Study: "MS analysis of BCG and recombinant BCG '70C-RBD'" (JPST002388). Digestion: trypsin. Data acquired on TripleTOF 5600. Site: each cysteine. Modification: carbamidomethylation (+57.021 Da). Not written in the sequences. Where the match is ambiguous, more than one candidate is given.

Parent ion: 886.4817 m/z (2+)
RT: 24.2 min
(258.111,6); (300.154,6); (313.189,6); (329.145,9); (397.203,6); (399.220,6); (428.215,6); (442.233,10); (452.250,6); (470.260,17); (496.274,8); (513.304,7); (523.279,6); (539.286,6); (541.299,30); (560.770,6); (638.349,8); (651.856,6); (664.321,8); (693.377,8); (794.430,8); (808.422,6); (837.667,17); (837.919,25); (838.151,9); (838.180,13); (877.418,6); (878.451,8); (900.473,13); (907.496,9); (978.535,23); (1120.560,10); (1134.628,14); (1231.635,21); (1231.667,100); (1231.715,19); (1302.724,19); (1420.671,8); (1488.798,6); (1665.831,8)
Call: AVLDAAPGVAVDYLELR (very strong)
Mods: none
Elemental formula: C80H130N20O25
Precursor error: -1.6 ppm
Matched intensity: 56%
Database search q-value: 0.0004
Observed mass: 1770.949 Da
Peak labels:
258.111,internal DAA
300.154,internal LDA
399.220,b4
452.250,b5-18
470.260,b5
513.304,y4-17
523.279,b6-18
539.286,internal PGVAVD
541.299,b6
638.349,b7
651.856,y12^2
794.430,b9
808.422,y6
907.496,y7
978.535,y8
1134.628,y10
1231.667,y11
1302.724,y12
1488.798,y14